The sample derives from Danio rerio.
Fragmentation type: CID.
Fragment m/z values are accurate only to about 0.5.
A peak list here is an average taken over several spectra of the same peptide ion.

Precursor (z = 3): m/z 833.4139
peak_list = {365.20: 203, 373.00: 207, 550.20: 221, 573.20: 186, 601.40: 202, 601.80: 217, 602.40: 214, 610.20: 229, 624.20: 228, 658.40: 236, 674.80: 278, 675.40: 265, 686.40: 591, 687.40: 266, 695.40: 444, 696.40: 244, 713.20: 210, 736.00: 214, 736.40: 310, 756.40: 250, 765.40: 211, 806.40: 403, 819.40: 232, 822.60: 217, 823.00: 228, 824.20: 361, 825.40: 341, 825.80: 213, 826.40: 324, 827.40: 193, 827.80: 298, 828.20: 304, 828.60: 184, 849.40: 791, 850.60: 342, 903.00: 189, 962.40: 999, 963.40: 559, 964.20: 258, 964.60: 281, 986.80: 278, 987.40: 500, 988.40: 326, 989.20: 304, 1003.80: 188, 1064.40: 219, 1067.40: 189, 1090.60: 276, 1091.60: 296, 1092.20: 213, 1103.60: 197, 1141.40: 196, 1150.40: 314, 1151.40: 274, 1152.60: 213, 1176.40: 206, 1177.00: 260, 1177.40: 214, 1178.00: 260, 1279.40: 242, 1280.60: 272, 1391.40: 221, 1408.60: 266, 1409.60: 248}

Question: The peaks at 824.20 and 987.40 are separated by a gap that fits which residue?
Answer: Peak-to-peak difference 163.20; matches tyrosine (Y), residue mass 163.06.

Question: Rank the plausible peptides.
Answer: RTDSLLYLKEEYYEAMQAFK
Confidence: confident

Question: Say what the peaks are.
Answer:
y3 365.20
b3 373.00
b5 573.20
b10-H2O(2+) 601.40
b10(2+) 610.20
y5 624.20
b11(2+) 674.80
b6 686.40
b6 13C 687.40
y6 695.40
y6 13C 696.40
b12(2+) 756.40
y7 824.20
y13(2+) 825.80
b7 849.40
b7 13C 850.60
b8 962.40
y8 987.40
y8 13C 988.40
b16(2+) 1003.80
b17(2+) 1067.40
b9 1090.60
y9 1150.40
y9 13C 1151.40
b19(2+) 1177.00
y10 1279.40
y11 1408.60
y11 13C 1409.60

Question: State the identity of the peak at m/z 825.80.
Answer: That's y13(2+) at m/z 825.80, in other words the last 13 residues (LKEEYYEAMQAFK), charge 2+.

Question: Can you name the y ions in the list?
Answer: y3, y5, y6, y7, y8, y9, y10, y11 and y13.

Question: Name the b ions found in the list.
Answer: b3, b5, b6, b7, b8, b9, b10, b11, b12, b16, b17 and b19.